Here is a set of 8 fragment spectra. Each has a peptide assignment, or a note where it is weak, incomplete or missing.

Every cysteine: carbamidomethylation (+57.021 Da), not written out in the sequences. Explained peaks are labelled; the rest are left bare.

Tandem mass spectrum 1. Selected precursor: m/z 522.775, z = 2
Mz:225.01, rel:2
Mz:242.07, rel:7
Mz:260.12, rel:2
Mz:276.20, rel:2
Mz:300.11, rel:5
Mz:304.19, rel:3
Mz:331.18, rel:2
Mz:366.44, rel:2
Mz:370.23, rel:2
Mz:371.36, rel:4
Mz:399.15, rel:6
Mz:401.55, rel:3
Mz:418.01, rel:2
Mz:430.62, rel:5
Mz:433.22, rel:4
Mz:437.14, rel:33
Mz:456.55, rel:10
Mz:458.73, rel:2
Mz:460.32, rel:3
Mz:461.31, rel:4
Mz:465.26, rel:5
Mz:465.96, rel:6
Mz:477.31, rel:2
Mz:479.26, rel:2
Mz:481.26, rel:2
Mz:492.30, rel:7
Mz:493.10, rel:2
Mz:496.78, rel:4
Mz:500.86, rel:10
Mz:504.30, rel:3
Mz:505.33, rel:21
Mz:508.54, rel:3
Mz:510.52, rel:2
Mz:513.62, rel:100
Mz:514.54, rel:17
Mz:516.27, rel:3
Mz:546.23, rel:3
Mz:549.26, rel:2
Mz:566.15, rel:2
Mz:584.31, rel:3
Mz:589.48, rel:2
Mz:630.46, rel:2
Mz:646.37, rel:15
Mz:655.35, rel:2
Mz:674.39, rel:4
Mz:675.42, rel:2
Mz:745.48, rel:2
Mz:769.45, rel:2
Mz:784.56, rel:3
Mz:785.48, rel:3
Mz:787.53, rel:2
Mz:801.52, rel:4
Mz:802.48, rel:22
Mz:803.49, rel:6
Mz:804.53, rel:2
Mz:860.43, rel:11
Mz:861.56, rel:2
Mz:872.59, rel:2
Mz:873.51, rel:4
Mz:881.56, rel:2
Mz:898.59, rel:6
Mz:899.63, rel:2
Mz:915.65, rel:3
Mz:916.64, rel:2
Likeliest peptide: unidentified

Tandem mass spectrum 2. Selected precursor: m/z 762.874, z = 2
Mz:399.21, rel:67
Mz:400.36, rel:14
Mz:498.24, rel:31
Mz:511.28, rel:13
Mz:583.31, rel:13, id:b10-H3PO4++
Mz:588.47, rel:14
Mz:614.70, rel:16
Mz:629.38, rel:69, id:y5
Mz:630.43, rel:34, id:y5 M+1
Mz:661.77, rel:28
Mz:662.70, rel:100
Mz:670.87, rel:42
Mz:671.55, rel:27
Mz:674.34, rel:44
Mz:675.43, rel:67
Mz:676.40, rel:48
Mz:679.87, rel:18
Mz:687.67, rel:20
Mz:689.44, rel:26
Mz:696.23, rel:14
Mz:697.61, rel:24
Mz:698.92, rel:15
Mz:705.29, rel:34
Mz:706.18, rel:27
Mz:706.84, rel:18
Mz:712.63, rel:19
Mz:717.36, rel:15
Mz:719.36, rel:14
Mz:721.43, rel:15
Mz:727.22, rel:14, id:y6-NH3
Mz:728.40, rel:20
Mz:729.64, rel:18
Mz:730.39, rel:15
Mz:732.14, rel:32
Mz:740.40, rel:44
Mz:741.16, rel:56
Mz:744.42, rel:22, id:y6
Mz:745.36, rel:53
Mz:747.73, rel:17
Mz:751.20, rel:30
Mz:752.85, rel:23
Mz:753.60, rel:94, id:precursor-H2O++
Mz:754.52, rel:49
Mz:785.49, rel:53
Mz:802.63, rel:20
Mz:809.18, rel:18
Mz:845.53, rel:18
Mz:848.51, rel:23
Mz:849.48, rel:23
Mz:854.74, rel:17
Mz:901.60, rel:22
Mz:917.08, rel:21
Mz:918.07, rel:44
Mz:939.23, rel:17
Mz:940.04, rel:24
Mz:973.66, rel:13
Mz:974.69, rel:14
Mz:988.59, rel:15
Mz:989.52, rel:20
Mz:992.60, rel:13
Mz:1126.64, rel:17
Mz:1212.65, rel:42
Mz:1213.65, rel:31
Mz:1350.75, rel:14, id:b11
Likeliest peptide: (+42.01)-RLKEVLDAS(+79.97)ESR
Est. probability: 0.80
Runners-up: (+42.01)-RLKEVLDASES(+79.97)R, probability 0.15
Too few site-determining ions to place the modification firmly.

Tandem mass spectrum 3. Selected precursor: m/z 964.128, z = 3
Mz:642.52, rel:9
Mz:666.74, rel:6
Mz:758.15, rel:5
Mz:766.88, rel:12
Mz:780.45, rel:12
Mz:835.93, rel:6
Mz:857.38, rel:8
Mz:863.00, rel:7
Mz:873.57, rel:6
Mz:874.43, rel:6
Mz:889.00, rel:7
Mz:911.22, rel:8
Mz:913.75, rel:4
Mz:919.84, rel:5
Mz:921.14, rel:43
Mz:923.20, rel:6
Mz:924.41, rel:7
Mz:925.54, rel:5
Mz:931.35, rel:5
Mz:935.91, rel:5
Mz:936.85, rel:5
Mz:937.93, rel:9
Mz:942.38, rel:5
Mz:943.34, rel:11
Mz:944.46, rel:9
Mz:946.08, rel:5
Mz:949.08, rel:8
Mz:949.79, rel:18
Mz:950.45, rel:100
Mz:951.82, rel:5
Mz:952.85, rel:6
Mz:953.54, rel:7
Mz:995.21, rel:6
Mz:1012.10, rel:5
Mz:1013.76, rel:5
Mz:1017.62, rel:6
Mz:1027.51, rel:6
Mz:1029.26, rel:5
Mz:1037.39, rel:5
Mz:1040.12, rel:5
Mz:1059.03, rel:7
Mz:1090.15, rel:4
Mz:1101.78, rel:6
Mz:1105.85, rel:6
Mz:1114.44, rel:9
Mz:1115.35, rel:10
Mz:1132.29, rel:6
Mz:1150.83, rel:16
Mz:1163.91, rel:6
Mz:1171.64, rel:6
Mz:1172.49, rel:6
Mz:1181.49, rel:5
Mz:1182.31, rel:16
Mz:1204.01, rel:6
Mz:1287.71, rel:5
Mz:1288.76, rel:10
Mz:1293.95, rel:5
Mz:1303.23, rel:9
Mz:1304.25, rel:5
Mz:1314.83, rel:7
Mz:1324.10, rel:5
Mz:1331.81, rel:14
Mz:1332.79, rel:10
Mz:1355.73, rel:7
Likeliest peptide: no peptide assigned

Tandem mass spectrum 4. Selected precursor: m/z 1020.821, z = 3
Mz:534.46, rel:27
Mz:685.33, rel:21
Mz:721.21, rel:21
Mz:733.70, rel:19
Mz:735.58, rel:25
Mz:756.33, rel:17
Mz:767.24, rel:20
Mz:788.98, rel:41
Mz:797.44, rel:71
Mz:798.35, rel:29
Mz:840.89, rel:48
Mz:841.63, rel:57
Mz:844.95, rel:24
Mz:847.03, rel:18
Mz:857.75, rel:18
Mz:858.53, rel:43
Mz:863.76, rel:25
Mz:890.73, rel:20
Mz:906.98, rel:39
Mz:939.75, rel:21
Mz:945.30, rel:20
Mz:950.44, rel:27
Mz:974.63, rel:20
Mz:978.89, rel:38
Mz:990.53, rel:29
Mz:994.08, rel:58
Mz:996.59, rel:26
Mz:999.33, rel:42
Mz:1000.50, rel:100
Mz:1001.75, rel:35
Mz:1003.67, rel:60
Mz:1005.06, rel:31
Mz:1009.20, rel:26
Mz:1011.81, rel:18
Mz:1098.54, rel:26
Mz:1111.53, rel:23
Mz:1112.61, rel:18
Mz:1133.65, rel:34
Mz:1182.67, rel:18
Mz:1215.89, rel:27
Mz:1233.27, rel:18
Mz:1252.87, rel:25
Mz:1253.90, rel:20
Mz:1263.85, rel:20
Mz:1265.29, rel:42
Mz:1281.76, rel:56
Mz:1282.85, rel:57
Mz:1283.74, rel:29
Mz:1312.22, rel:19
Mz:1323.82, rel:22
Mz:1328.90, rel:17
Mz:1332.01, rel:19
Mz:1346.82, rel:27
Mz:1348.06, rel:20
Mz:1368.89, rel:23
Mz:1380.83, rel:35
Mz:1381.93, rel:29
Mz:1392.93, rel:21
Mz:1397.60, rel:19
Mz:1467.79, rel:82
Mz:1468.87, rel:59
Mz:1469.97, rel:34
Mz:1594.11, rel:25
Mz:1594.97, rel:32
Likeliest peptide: unknown

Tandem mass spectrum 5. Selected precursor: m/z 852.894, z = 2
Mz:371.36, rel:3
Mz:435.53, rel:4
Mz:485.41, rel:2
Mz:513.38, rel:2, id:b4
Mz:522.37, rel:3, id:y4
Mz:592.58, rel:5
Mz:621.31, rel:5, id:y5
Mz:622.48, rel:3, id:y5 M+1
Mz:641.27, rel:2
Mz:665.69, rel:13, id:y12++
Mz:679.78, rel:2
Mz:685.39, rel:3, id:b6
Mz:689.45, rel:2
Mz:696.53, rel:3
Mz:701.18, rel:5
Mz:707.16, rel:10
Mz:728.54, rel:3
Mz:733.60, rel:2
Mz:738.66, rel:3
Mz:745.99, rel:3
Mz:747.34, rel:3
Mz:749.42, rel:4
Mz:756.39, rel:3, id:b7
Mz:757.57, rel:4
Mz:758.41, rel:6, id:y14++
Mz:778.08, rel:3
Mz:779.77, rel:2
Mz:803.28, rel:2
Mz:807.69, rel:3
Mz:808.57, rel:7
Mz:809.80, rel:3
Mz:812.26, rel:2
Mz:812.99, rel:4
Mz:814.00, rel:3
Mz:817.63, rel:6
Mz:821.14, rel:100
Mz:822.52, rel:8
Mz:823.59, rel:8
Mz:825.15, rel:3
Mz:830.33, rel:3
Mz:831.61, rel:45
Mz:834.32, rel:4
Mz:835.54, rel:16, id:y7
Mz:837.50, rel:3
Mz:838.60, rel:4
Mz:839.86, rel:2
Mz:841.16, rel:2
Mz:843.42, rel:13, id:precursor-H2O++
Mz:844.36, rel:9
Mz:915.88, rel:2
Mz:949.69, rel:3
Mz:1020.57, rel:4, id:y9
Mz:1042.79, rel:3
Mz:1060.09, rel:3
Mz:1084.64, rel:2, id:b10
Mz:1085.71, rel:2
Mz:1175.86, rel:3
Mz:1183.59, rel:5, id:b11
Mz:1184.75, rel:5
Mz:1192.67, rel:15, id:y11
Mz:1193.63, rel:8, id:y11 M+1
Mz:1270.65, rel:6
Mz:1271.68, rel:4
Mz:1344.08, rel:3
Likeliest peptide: (+42.01)-FN(+0.98)AHGDANTIVCNTK
Est. probability: 0.90
Intensity explained: 24%; Bond coverage: 8 of 14; Stretches of unproven order: N2-A3, G5-D6, T9-I10, C12-K15

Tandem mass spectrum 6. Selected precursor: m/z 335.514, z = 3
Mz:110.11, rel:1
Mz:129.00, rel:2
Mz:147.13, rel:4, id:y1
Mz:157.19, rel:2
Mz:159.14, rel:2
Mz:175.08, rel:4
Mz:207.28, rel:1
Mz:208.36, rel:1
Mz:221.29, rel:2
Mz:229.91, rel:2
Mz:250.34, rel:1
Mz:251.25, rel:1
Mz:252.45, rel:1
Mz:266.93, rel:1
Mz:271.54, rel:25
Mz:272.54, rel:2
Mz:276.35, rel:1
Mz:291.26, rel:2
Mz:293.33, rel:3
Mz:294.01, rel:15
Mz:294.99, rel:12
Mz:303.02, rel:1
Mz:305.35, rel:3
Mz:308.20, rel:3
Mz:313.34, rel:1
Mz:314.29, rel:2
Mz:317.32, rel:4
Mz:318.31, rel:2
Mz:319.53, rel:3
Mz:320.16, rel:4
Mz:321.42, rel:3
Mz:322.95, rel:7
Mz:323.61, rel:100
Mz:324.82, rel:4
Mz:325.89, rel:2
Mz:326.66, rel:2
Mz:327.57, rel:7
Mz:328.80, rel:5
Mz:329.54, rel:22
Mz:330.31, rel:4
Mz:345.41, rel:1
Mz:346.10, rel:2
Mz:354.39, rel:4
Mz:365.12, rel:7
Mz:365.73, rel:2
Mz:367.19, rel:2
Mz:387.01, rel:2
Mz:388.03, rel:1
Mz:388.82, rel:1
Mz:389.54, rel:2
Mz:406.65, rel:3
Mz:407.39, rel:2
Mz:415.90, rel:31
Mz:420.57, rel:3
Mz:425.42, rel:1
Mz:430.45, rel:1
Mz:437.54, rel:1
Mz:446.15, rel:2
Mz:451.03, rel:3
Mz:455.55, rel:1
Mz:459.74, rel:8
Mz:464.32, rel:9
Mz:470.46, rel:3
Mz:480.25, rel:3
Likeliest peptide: KM(+15.99)AVPMPSK
Est. probability: 0.75
Runners-up: KMAVPM(+15.99)PSK, probability 0.10; other, probability 0.15
Too few site-determining ions to place the modification firmly.

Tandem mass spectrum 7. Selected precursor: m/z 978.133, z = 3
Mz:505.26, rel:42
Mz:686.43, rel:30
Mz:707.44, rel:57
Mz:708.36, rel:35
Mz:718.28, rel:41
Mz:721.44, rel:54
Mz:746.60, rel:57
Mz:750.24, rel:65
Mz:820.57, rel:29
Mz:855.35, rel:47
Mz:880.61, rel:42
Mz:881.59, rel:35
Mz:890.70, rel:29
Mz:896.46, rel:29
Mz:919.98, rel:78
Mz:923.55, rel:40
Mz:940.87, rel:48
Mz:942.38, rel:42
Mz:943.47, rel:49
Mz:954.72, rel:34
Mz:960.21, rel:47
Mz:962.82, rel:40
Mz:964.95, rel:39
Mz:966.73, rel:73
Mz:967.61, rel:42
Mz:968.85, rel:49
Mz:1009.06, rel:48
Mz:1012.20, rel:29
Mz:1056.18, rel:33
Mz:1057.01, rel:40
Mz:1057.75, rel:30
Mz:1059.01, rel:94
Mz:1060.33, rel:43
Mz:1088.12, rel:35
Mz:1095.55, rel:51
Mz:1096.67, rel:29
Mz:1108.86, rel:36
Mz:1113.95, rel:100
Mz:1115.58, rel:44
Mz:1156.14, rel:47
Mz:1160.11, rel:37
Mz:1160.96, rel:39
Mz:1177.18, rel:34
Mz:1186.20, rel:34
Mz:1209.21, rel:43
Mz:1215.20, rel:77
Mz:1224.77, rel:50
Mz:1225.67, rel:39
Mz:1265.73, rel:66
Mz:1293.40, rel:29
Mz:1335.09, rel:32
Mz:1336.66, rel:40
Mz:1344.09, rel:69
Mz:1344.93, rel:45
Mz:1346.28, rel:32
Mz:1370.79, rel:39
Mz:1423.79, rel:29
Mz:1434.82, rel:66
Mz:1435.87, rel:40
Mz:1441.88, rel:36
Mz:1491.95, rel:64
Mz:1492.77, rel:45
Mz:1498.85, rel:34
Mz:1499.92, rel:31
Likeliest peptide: not identified

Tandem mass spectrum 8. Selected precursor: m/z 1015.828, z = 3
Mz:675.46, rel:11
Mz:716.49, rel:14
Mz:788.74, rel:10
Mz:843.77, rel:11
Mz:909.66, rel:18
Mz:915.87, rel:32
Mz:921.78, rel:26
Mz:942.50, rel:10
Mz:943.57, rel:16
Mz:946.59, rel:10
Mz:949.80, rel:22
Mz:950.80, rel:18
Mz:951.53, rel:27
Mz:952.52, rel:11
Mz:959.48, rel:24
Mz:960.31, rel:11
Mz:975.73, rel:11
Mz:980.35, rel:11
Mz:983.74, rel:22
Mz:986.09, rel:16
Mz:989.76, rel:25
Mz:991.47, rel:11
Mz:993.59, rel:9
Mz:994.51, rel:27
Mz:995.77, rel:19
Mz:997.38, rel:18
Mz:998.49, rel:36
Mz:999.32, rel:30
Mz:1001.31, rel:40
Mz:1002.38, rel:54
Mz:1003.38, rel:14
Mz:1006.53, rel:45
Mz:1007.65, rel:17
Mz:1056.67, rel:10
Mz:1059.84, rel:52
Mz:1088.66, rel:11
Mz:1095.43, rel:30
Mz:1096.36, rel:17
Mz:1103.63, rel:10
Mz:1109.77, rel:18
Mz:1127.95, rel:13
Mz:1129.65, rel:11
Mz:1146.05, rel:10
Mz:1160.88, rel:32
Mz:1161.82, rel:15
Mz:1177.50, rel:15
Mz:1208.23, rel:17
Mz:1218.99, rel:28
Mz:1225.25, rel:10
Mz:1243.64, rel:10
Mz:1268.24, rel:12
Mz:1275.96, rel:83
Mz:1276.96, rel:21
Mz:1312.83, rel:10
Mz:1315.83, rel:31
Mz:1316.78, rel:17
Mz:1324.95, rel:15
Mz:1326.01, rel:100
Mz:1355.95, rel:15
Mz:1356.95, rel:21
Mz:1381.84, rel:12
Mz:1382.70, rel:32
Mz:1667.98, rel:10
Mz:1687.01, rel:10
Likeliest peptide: no reliable match

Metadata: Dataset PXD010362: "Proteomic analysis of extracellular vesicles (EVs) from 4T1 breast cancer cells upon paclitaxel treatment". The biological material was derived from Mus musculus. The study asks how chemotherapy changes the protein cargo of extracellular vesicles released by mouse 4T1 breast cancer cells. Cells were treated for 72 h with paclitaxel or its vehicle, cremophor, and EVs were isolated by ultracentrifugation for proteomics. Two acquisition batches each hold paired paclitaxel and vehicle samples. The instrument used was LTQ Orbitrap Elite. Fragment masses are of low resolution, good to about 0.5 m/z.